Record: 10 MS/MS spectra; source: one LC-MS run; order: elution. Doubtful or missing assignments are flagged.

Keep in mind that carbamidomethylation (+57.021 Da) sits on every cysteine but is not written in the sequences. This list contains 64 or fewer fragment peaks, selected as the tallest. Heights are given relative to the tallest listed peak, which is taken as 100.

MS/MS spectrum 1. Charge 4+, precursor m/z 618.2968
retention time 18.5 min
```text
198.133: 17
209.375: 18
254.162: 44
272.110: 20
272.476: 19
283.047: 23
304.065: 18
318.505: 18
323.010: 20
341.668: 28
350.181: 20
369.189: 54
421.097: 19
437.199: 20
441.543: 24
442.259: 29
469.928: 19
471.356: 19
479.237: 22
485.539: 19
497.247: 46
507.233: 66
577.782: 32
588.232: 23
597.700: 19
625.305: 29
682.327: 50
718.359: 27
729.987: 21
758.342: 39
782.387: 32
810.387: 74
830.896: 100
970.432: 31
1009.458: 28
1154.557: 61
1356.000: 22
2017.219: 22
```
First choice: RPDQQGQPGSQHPGGQGEGRPGDK (good)
Precursor error: +3.5 ppm
Fragment annotation:
b2+: 254.162
y8+++: 272.476
b6++: 341.668
b3+: 369.189
b4-H2O+: 479.237
b4+: 497.247
int(PGSQH): 507.233
y12++: 577.782
b5+: 625.305
b6+: 682.327
a7+: 782.387
b7+: 810.387
y17++: 830.896
y12+: 1154.557

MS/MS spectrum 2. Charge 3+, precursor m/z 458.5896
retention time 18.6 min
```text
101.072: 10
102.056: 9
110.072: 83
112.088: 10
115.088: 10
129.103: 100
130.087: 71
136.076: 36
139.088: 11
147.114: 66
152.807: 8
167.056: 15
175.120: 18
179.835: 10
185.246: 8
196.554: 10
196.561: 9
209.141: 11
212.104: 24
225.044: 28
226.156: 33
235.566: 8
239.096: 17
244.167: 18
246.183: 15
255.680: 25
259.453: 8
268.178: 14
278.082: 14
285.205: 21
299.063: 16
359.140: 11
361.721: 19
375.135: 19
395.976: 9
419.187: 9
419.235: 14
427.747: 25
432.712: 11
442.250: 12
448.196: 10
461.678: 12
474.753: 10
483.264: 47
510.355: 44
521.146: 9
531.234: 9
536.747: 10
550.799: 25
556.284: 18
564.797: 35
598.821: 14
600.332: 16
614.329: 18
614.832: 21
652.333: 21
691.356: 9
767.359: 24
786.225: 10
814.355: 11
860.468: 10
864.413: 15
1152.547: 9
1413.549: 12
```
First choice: RKPKPDDQYVK (firm)
Precursor error: +0.5 ppm
Fragment annotation:
imm Q: 101.072
imm R-NH3: 112.088
y1-H2O+: 129.103
y1-NH3+: 130.087
imm Y: 136.076
y1+: 147.114
int(KP): 226.156
y2+: 246.183
b4++: 255.680
b2-NH3+: 268.178
b2+: 285.205
b6++: 361.721
b7++: 419.235
y7++: 432.712
b8-NH3++: 474.753
b8++: 483.264
b4+: 510.355
b9-NH3++: 556.284
b9++: 564.797
y10-H2O++: 600.332
b10++: 614.329
b10++ 13C: 614.832
y5+: 652.333
y6+: 767.359
y7+: 864.413

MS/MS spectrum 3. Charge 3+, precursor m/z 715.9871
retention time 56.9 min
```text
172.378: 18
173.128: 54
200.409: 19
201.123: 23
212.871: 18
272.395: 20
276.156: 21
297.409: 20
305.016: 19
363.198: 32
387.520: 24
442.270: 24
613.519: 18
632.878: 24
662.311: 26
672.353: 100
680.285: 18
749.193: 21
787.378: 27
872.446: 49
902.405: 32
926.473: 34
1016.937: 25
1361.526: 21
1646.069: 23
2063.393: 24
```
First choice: ISYQDHEEELDDPAEVEK (good)
Precursor error: +0.4 ppm
Fragment annotation:
a2+: 173.128
b2+: 201.123
y2+: 276.156
y6+: 672.353
b11++: 680.285
y7+: 787.378
y8+: 902.405
y17++: 1016.937

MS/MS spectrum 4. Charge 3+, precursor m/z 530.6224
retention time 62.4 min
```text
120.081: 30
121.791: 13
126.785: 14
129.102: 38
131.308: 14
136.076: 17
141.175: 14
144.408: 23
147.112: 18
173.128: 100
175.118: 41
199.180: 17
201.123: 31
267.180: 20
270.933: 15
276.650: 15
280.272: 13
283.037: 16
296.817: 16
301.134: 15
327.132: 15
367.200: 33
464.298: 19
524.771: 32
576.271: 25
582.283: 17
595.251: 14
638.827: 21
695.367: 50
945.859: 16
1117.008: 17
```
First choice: TVLLDVTDSESVRR (good)
Precursor error: +2.1 ppm
Fragment annotation:
a2+: 173.128
y1+: 175.118
b2+: 201.123
y6++: 367.200
y9++: 524.771
y10++: 582.283
y11++: 638.827
y12++: 695.367

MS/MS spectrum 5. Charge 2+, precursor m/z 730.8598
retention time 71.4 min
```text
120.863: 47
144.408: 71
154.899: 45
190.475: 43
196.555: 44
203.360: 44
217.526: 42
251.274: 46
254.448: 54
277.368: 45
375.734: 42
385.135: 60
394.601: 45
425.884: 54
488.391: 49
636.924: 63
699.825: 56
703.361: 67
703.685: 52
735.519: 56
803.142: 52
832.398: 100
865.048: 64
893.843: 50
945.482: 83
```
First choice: EASDLLEADQIEK (good)
Precursor error: +0.6 ppm
Fragment annotation:
b4-H2O+: 385.135
y6+: 703.361
y7+: 832.398
y8+: 945.482

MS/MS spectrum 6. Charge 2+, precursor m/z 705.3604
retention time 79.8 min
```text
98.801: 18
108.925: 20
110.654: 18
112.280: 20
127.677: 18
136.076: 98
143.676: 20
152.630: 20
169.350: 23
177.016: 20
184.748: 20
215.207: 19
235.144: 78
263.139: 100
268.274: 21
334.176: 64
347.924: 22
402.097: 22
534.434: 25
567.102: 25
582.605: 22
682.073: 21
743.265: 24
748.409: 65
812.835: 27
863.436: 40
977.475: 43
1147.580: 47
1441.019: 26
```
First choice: VYAVNDGFQGLAR (good)
Precursor error: -2.6 ppm
Fragment annotation:
imm Y: 136.076
a2+: 235.144
b2+: 263.139
b3+: 334.176
y7+: 748.409
y8+: 863.436
y9+: 977.475
y11+: 1147.580

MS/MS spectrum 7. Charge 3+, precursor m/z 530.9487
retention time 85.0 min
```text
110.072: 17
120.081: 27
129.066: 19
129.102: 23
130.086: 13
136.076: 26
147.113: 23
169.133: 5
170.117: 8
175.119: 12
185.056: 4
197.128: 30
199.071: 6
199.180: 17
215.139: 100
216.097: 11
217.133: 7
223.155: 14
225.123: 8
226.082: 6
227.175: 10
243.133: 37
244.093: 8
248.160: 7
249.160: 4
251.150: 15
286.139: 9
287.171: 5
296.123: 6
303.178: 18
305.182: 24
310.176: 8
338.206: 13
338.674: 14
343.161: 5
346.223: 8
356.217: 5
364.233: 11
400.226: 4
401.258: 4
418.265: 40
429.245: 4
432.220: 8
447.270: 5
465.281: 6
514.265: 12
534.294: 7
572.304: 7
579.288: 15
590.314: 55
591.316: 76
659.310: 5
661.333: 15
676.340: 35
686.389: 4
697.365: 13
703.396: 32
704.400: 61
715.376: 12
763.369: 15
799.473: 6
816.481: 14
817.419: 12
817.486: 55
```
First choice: HIITYSLSPFEQR (firm)
Precursor error: +2.6 ppm
Fragment annotation:
imm H: 110.072
imm F: 120.081
imm Y: 136.076
y1+: 175.119
a2+: 223.155
b2+: 251.150
y2+: 303.178
y5++: 338.674
b3-H2O+: 346.223
b3+: 364.233
y3+: 432.220
b4-H2O+: 447.270
b4+: 465.281
y4+: 579.288
y5-NH3+: 659.310
y5+: 676.340
b6-H2O+: 697.365
b6+: 715.376
y6+: 763.369
Likely also present: EILLGDLGTK/2 at m/z 529.81, with y1+ 147.113, b2+ 243.133, y2+ 248.160, y3+ 305.182, b3+ 356.217, y4+ 418.265, y6+ 590.314, y7+ 703.396, y8+ 816.481

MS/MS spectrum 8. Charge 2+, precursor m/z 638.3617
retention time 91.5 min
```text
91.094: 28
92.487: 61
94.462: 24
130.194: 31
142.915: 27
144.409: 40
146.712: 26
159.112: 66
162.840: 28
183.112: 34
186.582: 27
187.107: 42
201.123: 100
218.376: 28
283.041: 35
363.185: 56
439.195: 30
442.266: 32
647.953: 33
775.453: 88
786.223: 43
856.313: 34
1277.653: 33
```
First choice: VSNSLSVLLSEK (good)
Precursor error: +0.5 ppm
Fragment annotation:
a2+: 159.112
b2+: 187.107
y3+: 363.185
y7+: 775.453

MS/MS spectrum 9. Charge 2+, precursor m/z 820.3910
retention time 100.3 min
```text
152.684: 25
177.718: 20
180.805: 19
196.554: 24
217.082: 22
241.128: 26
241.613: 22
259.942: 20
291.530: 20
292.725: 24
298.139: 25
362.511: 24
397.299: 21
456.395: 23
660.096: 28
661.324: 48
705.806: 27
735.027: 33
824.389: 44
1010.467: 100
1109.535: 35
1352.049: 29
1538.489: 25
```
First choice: DTVTNVWYSVNGER (good)
Precursor error: +2.2 ppm
Fragment annotation:
b2+: 217.082
b3-H2O+: 298.139
y6+: 661.324
y7+: 824.389
y8+: 1010.467
y9+: 1109.535

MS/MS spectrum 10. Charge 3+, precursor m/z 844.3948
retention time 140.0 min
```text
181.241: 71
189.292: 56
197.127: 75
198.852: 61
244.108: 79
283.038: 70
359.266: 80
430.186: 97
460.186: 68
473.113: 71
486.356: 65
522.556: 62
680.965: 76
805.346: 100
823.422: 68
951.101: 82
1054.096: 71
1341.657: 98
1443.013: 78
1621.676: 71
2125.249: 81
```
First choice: GWWVACIDMAPNDEANENVIVK (tentative)
Fragment annotation:
b2+: 244.108
y3+: 359.266
b3+: 430.186
int(ACID): 460.186
y12+: 1341.657

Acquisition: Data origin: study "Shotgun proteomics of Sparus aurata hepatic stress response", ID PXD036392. Biological source: Sparus aurata. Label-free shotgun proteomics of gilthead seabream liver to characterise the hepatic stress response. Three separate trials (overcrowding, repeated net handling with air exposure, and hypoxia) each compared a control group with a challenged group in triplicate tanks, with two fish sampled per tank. Protease for the digest: trypsin. Spectrometer: Q Exactive.